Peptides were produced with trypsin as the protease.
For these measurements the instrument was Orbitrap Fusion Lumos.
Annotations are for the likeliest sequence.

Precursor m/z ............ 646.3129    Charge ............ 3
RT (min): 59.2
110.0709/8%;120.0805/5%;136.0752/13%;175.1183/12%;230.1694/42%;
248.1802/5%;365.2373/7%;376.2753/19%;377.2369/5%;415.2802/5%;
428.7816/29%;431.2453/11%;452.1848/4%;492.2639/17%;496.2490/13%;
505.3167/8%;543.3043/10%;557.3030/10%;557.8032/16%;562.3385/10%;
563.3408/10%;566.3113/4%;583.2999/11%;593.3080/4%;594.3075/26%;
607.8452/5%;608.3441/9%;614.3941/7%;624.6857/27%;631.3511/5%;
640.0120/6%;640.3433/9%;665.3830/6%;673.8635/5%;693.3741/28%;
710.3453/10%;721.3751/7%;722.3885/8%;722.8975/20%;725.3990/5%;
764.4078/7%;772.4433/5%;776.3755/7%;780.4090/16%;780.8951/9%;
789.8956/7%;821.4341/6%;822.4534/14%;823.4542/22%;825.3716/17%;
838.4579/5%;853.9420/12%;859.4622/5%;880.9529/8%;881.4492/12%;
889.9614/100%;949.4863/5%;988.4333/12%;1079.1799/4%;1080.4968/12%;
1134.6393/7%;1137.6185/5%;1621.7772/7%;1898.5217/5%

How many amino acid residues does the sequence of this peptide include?
Number of residues: 15.

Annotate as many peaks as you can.
y1 +R	175.1183
y4 +ASY	496.2490
y6 +DV	710.3453
y7 +D	825.3716
y8 +Y	988.4333
b2 +(tmt)-NS	431.2453
b3 +Y	594.3075
b4 +V	693.3741
b5 +A	764.4078
b6 +G	821.4341
b7 +Q	949.4863
a3	566.3113
a4	665.3830
Imm-Y	136.0752
tag ion	230.1694

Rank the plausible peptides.
(tmt)-NSYVAGQYDDVASYR
Confidence in the match: secure, 99%

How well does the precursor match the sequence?
Since the calculated m/z is 646.3128, the error works out to +0.2 ppm.

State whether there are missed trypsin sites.
No site was missed.

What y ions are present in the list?
y1, y4, y6, y7 and y8.